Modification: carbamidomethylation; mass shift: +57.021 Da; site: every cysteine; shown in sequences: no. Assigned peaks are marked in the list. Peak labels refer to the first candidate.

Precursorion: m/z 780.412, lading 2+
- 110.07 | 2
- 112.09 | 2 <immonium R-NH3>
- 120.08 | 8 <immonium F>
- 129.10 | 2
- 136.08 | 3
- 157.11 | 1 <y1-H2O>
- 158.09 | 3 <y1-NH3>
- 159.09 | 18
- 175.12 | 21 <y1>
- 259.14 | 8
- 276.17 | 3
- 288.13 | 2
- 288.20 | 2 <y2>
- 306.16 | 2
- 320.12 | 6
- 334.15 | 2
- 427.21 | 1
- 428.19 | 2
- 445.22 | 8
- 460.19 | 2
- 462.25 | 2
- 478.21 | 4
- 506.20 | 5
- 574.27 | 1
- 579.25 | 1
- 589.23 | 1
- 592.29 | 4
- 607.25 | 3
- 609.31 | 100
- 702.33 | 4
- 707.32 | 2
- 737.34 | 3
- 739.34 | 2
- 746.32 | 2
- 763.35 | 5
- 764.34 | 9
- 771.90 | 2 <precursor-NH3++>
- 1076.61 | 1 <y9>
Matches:
1) RPDDTAFQIVELR (90%)
Calculated mass: 1558.8104 Da
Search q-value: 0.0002
From protein: SUN domain-containing protein 1 (SUN1, O94901)
Order taken from the database: R1-D4, T5-E11

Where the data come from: Taxon: Homo sapiens. Recorded for this sample: material: integrin adhesion complexes from keratinocytes; time: 72 h culture; extract: DTBP-crosslinked integrin adhesion complex isolation, in-gel trypsin digestion. The proteins were cleaved with trypsin. Mass spectrometer used: Q Exactive HF.